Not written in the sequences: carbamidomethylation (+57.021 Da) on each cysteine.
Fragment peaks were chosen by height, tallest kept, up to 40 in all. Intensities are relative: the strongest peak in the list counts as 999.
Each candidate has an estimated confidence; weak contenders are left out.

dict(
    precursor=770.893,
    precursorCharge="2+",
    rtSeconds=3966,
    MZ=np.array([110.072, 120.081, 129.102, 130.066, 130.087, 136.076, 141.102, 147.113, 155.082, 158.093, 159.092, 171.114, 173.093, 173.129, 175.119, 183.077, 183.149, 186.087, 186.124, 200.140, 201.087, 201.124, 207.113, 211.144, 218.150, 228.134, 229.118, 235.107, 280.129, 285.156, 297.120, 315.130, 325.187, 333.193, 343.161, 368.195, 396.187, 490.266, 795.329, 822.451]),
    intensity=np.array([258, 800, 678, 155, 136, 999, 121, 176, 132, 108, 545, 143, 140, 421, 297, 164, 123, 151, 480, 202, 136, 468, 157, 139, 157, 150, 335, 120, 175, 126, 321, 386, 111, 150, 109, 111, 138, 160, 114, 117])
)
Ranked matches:
* EANVAAYFGKPINF (very likely)
Elemental formula: C73H105N17O20; Theoretical neutral mass: 1539.7722 Da; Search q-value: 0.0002; Organism: Elysia crispata; Stretches of unproven order: E1-A2, V4-Y7, F8-K10, P11-I12, N13-F14
Peaks accounted for: immonium Y = 136.076 | immonium F = 120.081 | b3 = 315.130 | b3-H2O = 297.120 | y2 = 280.129 | b2-H2O = 183.077 | y4 = 490.266 | int FGK = 333.193 | a2 = 173.093 | b4-H2O = 396.187 | b2 = 201.087 | int ANV = 285.156 | y7 = 822.451 | int PIN = 325.187

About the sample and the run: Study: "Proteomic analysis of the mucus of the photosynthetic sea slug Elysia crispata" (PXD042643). The material is from Elysia crispata. Sample conditions: material: mucus; time: adult. Cleaved with trypsin. MS instrument: Q Exactive | fragmentation: HCD.